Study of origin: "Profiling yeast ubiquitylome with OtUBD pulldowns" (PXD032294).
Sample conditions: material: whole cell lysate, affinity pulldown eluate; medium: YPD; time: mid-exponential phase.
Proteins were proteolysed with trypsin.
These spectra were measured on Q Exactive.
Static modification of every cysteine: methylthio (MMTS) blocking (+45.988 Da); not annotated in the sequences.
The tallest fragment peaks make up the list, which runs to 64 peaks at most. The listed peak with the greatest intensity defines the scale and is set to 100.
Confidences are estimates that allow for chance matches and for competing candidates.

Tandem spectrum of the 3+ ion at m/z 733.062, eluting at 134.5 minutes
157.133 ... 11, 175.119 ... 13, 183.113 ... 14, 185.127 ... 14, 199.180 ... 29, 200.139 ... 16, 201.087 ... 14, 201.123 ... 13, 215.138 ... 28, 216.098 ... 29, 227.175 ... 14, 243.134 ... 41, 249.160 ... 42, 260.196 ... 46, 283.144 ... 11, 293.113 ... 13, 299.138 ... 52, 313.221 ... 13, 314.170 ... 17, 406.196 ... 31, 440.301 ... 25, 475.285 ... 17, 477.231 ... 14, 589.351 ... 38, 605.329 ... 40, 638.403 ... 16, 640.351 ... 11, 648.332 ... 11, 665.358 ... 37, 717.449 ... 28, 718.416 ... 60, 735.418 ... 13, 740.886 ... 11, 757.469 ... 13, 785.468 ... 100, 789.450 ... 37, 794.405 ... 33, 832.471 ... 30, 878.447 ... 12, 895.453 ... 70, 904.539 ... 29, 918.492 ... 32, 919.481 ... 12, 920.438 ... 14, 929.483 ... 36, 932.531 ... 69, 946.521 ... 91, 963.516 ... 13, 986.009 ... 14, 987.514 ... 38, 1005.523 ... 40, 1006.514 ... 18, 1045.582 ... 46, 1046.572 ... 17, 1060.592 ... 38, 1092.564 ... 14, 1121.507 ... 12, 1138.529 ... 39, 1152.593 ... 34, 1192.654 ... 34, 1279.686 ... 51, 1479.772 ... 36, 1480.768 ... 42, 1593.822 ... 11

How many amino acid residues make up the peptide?
Its length is 19 residues.

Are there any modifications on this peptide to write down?
No, none.

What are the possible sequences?
KAIEYIAESFVNDKSELLK
ID confidence: 99%

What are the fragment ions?
  157.133 AI-CO internal
  183.113 b2-NH3
  185.127 AI internal
  199.180 LL-CO internal
  200.139 b2
  201.087 AE internal
  215.138 IE-CO internal
  227.175 LL internal
  243.134 IE internal
  260.196 y2
  293.113 EY internal
  313.221 b3
  314.170 AIE internal
  406.196 IEY internal
  477.231 AIEY internal
  589.351 y5
  605.329 b5
  640.351 y11++
  717.449 y6
  718.416 b6
  789.450 b7
  832.471 y7
  918.492 b8
  929.483 y8-NH3
  946.521 y8
  987.514 b9-H2O
  1005.523 b9
  1045.582 y9
  1152.593 b10
  1192.654 y10
  1279.686 y11
  1479.772 y13
  1480.768 y13 isotope

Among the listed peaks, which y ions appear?
y2, y5, y6, y7, y8, y9, y10, y11 and y13.

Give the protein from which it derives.
Deoxyhypusine hydroxylase (LIA1, P47120), residues 60 to 78.

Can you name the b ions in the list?
b2, b3, b5, b6, b7, b8, b9 and b10.